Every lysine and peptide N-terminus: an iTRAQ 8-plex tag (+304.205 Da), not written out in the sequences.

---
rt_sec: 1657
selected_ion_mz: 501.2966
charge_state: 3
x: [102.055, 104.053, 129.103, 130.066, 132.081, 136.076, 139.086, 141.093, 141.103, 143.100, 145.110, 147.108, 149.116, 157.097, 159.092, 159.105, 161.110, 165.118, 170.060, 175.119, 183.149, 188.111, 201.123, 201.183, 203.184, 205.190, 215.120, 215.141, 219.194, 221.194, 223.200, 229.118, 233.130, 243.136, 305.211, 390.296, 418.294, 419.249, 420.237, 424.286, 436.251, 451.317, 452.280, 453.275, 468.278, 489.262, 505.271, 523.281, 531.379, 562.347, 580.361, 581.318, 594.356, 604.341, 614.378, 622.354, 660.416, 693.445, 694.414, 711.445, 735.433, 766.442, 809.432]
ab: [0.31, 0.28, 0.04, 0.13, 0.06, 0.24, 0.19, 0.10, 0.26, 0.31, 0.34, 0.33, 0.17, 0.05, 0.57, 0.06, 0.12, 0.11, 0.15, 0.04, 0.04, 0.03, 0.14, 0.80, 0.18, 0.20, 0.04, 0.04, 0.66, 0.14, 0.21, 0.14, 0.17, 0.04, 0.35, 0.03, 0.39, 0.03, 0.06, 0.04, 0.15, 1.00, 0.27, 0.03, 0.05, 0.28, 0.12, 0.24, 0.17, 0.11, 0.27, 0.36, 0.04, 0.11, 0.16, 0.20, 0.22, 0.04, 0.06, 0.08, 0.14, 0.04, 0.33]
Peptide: FEIDLEK
Reliability: very likely, 95%
Monoisotopic mass: 1500.8649 Da
Mass error: +2.0 ppm
Share of listed intensity explained: 26%
Bond coverage: 6 of 6
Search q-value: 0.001
Source protein: Copper transport protein ATOX1 (A0A3Q1GM31)
Protein's organism: Acanthochromis polyacanthus
Neutral mass: 1500.868 Da
Annotated peaks: 102.055 = imm E | 305.211 = cleaved tag | 424.286 = a1 | 451.317 = y1 | 452.280 = b1 | 562.347 = y2-H2O | 580.361 = y2 | 581.318 = b2 | 693.445 = y3 | 694.414 = b3 | 809.432 = b4

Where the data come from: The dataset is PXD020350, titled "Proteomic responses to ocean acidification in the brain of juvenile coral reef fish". The specimen is from Acanthochromis polyacanthus. Recorded for this sample: material: whole brain; time: juvenile, 5 weeks old; extract: protein, tryptic peptides, SCX fractionated; mixed channels: control and elevated CO2 (short-term, long-term, inter-generational) for sensitive and tolerant parental phenotypes. Proteins were proteolysed with trypsin. Instrument = Q Exactive HF.